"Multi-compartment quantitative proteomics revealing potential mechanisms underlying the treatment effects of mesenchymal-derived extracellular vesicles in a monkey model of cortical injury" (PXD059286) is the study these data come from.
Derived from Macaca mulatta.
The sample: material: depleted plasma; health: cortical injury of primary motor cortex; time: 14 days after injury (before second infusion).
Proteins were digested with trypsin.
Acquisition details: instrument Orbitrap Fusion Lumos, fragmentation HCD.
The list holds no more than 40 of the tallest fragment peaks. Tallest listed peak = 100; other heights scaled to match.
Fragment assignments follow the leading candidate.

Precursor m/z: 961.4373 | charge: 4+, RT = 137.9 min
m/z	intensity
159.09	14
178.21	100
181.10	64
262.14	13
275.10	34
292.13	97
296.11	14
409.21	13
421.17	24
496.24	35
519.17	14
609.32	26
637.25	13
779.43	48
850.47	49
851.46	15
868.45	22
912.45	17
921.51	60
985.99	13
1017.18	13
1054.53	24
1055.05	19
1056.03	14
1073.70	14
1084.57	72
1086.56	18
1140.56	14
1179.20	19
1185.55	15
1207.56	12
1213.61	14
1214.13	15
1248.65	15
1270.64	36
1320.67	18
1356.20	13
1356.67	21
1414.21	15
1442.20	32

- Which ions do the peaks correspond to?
  y2 (262.14); y3 (409.21); y4 (496.24); y5 (609.32); y7 (779.43); y8 (850.47); y9 (921.51); y10 (1084.57); y11 (1270.64); y17²⁺ (985.99); y18²⁺ (1054.53); y22²⁺ (1248.65); y24²⁺ (1320.67); y25²⁺ (1356.20); y27²⁺ (1442.20); b2 (292.13); b3 (421.17); b5 (637.25); b2-NH3 (275.10); b4-NH3 (519.17); Imm-W (159.09)

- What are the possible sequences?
  YQEDTC(cam)YGDAGSAFAVHDLEKNTWYAAGILSFDK 99%